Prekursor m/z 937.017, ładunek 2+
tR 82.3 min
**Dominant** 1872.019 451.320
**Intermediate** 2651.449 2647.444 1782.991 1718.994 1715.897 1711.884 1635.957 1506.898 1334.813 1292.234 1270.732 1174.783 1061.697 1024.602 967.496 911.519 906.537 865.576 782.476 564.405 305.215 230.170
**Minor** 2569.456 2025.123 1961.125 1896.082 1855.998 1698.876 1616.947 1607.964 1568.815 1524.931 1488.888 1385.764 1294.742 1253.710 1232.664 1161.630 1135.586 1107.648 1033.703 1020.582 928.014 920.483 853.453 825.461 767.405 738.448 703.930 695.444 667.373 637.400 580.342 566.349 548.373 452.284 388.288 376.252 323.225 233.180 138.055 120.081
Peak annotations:
* 451.320 = y1 +K[+304.2071]
* 637.400 = y2 +W
* 738.448 = y3 +T
* 906.537 = y5 +PA
* 1020.582 = y6 +N
* 452.284 = b1 +[+304.2071]-F
* 580.342 = b2 +Q
* 667.373 = b3 +S
* 853.453 = b4 +W
* 967.496 = b5 +N
* 1135.586 = b7 +PA
* 825.461 = a4
* 928.014 = precursor-H2O²⁺
* 120.081 = immonium F
* 305.215 = cleaved tag
Possible identities: {"[+304.2071]-FQSWNPATWK[+304.2071]": "99%"}
Modified residues: a TMTpro tag on the N-terminus and a TMTpro tag on K10
Calculated monoisotopic mass: 1872.0179 Da
Matched intensity: 23%
Bond coverage: 8 of 9
From protein: Isoform 3 of Dynamin-1-like protein (Dnm1l, O35303-3)
Precursor neutral mass: 1872.019 Da
Stretches of unproven order: P6-A7
Likely also present: [+304.2071]-AGK[+304.2071]PVIC[+57.0215]ATQM[+15.9949]LESMIK[+304.2071] [z=3] - y2 564.405, y3 695.444, y4 782.476, b3 865.576, y5 911.519, y6 1024.602, b5 1061.697, b6 1174.783, b7 1334.813, b9 1506.898

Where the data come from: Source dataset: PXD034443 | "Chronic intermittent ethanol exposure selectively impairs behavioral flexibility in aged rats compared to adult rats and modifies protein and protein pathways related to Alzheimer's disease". The sample analysed here came from Rattus norvegicus. Sample details: material: hippocampus; time: young adult (8 weeks old at start); tmt mix: ethanol gavage and water gavage rats; fraction: 22. Proteolytic enzyme: trypsin. MS instrument: Q Exactive HF.